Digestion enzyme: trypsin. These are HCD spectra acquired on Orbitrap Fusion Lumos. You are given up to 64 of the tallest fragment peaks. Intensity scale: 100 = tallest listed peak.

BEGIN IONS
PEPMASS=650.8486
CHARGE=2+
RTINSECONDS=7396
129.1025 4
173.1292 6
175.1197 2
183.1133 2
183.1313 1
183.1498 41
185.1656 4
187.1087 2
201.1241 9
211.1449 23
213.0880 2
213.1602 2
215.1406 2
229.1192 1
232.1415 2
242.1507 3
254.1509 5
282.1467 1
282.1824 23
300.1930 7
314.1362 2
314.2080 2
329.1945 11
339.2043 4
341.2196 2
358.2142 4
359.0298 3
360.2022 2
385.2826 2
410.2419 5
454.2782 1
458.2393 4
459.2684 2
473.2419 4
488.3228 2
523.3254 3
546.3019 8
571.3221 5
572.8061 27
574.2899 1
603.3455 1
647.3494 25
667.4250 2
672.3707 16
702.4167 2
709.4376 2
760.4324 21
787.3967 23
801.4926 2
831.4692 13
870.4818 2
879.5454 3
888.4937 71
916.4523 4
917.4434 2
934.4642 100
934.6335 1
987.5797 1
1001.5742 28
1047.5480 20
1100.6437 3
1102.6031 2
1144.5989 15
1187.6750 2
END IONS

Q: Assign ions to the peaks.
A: y1 (175.1197), y3 (329.1945), y4 (458.2393), y5 (571.3221), y6 (672.3707), y7 (787.3967), y8 (934.4642), y9 (1047.5480), y10 (1144.5989), y10++ (572.8061), b3 (254.1509), y8-H2O (916.4523), y8-NH3 (917.4434), a2 (129.1025), internal-PIF (358.2142), internal-PIFD (473.2419), internal-PIFDT (574.2899)

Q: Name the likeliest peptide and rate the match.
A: GVPIFDTIEGPR (99%)
Probably co-isolated: LSVLGAITSVQGR (2+), giving b2 (201.1241), y2 (232.1415), b3 (300.1930), y3 (360.2022), y4 (459.2684), y5 (546.3019), y6 (647.3494), y7 (760.4324), y8 (831.4692), y9 (888.4937), y10 (1001.5742), y11 (1100.6437), y12 (1187.6750)